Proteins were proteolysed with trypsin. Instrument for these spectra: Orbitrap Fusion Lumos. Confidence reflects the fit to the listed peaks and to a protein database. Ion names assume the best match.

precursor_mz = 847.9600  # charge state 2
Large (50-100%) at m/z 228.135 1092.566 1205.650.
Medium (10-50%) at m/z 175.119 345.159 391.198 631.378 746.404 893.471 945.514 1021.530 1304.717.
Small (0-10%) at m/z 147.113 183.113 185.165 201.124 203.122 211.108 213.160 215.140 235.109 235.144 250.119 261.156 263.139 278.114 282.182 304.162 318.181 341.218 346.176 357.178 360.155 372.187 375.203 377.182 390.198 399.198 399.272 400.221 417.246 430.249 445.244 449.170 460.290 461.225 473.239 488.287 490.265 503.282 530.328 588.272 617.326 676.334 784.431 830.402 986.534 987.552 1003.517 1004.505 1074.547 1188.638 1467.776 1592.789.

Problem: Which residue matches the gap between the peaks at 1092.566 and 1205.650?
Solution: The residue mass of leucine or isoleucine (L/I) is 113.084, which matches the gap of 113.084.

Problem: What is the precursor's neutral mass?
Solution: Mass (neutral) 1693.905 Da, computed as (m/z − 1.00728) × 2.

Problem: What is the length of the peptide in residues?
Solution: 14 amino acid residues.

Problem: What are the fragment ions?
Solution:
y1	175.12
y2	304.16
y3	417.25
y4	530.33
y5	631.38
y6	746.40
y7	893.47
y8	1021.53
y9	1092.57
y10	1205.65
y11	1304.72
y12	1467.78
b2	228.14
b3	391.20
b4	490.27
y3-17	400.22
y8-18	1003.52
y8-17	1004.51
y9-18	1074.55
b2-17	211.11
b4-17	473.24
b7-18	784.43
int. VL-28	185.17
int. VL	213.16
int. TI	215.14
int. YV-28	235.14
int. NY-28	250.12
int. YV	263.14
int. NY	278.11
int. NYV	377.18

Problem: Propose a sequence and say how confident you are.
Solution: LNYVLAQFDTILER
Confidence in the match: 99%

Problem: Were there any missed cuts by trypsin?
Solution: No missed cleavages.